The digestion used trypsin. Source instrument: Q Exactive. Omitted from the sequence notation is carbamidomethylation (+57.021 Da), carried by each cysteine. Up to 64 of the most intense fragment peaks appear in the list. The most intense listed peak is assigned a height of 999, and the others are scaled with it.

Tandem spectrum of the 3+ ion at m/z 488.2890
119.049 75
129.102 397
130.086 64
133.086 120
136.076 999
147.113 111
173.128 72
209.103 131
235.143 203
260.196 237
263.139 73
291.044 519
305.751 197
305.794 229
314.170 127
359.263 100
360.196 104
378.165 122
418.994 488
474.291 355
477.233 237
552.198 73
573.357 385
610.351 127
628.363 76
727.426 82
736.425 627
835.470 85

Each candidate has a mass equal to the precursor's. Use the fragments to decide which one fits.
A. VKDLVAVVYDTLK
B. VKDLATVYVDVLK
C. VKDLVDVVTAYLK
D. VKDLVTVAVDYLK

Select B (VKDLATVYVDVLK). Counting the matched b and y ions gives 2 for A, 8 for B, 2 for C and 2 for D.

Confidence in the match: confident
Peak identities: y1-H2O 129.102; y1-NH3 130.086; imm(Y) 136.076; y1 147.113; internal VY-CO 235.143; y2 260.196; internal VY 263.139; internal VDV 314.170; y3 359.263; y6-NH3++ 360.196; internal YVD 378.165; y4 474.291; internal VYVD 477.233; y5 573.357; b6-H2O 610.351; b6 628.363; b7 727.426; y6 736.425